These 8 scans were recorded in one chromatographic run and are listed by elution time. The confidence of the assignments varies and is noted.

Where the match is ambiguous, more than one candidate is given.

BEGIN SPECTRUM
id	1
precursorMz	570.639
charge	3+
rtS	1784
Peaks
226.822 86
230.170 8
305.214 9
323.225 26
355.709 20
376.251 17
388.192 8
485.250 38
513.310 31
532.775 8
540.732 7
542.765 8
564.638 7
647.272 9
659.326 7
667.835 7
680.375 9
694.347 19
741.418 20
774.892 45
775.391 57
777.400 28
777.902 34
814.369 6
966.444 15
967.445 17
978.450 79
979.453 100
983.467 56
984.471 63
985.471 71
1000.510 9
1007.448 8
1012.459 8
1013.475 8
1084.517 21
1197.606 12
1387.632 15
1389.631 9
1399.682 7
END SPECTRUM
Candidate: none found
Measured neutral mass: 1708.895 Da

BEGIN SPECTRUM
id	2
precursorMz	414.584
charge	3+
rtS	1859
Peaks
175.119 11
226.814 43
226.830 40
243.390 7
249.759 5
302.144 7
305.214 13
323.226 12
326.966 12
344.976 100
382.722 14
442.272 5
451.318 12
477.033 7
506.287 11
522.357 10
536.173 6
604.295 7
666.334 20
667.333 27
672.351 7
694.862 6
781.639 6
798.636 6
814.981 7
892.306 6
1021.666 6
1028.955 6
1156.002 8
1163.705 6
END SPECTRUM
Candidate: no peptide assigned
Measured neutral mass: 1240.730 Da

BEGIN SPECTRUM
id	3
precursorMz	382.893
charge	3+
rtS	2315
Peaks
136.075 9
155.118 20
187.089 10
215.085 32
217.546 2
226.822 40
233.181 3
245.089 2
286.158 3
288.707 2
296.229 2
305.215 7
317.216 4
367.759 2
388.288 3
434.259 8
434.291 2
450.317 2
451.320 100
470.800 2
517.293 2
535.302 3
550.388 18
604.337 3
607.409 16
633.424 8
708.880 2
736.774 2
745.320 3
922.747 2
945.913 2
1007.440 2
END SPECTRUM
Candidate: unassigned
Measured neutral mass: 1145.657 Da

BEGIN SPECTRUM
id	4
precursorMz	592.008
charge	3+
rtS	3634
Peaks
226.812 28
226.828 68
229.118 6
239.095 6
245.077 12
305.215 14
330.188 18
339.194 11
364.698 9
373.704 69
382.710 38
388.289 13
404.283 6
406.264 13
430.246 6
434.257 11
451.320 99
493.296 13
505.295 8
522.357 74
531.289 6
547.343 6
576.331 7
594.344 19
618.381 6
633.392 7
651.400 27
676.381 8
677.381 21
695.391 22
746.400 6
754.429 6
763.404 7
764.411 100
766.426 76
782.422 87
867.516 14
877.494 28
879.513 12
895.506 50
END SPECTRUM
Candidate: no peptide assigned
Measured neutral mass: 1773.002 Da

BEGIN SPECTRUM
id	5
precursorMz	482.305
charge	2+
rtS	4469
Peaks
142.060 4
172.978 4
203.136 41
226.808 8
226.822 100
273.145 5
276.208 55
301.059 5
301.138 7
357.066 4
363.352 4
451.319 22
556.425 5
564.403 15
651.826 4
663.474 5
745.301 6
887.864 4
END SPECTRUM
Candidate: unidentified
Measured neutral mass: 962.595 Da

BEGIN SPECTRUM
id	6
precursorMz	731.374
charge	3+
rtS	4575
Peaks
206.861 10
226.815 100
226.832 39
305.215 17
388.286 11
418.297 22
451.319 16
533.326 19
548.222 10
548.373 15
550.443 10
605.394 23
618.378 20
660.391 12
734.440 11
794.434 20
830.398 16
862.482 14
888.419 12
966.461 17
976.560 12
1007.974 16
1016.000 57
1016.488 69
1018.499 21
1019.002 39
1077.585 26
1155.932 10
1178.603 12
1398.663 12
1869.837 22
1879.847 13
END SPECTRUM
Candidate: no confident match
Measured neutral mass: 2191.100 Da

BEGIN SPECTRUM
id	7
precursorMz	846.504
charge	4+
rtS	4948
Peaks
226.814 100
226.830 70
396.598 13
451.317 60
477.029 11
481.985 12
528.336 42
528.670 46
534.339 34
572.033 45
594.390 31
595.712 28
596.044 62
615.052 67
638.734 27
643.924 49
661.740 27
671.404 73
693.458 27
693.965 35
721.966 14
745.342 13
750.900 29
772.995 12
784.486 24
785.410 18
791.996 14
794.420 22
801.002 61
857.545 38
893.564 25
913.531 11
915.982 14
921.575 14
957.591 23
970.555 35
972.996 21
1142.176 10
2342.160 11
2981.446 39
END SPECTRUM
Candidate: (tmtpro)-K(tmtpro)HSIIVVGTGLAGASAAASLGELGYK(tmtpro), probability 99%
Elemental formula: C134[13C]21H259N33[15N]6O43
Theoretical neutral mass: 3381.9806 Da
Bonds covered: 13 of 25
Measured neutral mass: 3381.987 Da
Assignments: 671.404 -> y3+, 801.002 -> b10++, 451.317 -> y1+, 643.924 -> b6++, 572.033 -> b11+++, 857.545 -> b11++, 970.555 -> y6+, 693.965 -> b7++ iso1, 534.339 -> b10+++, 594.390 -> b5++, 595.712 -> b12+++, 693.458 -> b7++, 784.486 -> y4+, 791.996 -> b10-H2O++, 721.966 -> b8++, 921.575 -> b13++, 396.598 -> b5+++, 913.531 -> y5+, 1142.176 -> b19-NH3++

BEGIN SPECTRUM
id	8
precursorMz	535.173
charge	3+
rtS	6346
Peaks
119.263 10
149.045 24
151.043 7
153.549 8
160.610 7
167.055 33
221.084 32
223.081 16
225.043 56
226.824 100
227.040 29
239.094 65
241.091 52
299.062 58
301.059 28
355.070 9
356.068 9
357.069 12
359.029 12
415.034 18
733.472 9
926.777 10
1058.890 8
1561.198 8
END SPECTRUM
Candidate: none found
Measured neutral mass: 1602.497 Da

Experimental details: Taxon: Bdellovibrio bacteriovorus HD100. Sample details: strain: HD100 and K-12 MG1655; material: cell pellet; genotype: wild type; medium: Ca/HEPES buffer. The proteins had been digested by trypsin. Source instrument: Orbitrap Fusion Lumos.